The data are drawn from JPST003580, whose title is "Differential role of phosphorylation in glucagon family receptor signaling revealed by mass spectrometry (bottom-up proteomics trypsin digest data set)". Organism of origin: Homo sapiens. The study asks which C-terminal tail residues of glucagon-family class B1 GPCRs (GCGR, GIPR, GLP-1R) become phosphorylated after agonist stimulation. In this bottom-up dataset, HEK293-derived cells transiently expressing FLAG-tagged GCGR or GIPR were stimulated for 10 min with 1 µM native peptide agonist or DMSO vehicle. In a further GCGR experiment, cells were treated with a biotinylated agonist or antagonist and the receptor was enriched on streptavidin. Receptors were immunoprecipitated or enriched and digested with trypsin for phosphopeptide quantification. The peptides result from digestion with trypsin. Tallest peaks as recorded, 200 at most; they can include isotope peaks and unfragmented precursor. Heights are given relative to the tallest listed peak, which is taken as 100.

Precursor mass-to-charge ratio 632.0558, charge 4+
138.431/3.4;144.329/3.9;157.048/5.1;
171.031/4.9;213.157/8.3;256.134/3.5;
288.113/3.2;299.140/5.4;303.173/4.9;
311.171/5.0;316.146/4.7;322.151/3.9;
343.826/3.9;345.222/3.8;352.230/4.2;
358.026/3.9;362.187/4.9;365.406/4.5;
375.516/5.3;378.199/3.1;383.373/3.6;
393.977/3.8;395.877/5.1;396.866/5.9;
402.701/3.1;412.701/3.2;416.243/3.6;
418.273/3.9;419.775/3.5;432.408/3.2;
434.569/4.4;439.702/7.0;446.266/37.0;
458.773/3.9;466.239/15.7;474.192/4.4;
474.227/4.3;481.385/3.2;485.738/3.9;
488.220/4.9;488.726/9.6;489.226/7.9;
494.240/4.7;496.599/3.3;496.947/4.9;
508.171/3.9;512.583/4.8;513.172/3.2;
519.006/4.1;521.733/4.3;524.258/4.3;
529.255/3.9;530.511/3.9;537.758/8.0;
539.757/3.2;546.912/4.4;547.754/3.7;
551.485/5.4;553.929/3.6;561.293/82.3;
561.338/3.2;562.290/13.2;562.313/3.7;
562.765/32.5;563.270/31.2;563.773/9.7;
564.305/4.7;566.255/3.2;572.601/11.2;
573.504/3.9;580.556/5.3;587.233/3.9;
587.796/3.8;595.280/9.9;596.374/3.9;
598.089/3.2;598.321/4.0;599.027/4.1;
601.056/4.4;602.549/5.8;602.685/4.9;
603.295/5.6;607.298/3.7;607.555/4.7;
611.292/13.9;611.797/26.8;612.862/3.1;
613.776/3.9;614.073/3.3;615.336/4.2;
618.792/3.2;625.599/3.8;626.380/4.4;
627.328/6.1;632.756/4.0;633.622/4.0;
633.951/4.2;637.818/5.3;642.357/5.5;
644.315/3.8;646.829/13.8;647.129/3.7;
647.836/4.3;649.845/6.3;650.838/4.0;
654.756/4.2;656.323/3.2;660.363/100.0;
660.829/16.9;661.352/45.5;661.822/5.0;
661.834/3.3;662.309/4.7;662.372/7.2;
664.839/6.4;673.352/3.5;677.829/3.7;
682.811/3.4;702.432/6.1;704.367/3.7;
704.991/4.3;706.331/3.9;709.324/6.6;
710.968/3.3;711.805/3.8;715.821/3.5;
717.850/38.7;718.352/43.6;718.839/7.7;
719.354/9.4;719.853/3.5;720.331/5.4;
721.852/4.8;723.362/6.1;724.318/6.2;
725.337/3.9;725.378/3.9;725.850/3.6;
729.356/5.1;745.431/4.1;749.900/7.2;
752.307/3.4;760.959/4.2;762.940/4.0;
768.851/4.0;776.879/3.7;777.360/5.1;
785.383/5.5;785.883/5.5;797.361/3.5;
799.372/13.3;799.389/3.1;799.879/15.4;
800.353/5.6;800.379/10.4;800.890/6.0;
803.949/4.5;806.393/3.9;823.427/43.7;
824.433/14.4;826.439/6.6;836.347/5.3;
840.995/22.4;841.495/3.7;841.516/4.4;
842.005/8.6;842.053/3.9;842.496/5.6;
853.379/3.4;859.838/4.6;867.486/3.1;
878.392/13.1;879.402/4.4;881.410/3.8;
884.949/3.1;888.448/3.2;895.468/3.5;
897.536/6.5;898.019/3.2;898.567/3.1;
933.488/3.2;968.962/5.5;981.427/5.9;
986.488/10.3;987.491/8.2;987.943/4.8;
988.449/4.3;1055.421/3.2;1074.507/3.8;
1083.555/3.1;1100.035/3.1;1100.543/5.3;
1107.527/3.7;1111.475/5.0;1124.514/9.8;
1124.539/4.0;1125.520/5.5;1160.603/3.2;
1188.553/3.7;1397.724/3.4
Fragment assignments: y3 +AVR = 345.222; y4 +T = 446.266; y5 +D = 561.293; y6 +V = 660.363; y7 +Y = 823.427; y8 +Y = 986.488; y9 +N = 1100.543; y12^2+ +DPV = 706.331; y17^2+ = 968.962; b6 = 720.331; b8^2+ +IH = 485.738; b9^2+ +S = 529.255; y6-18 = 642.357; y7-17 = 806.393; y13-18^2+ = 725.850; internal PVN = 311.171; internal VDT = 316.146; y7 iso1 = 824.433; y8 iso1 = 987.491
Likeliest peptide: (cam)-FVDGLMIHSGDPVNYYVDTAVR (confidence 0.35)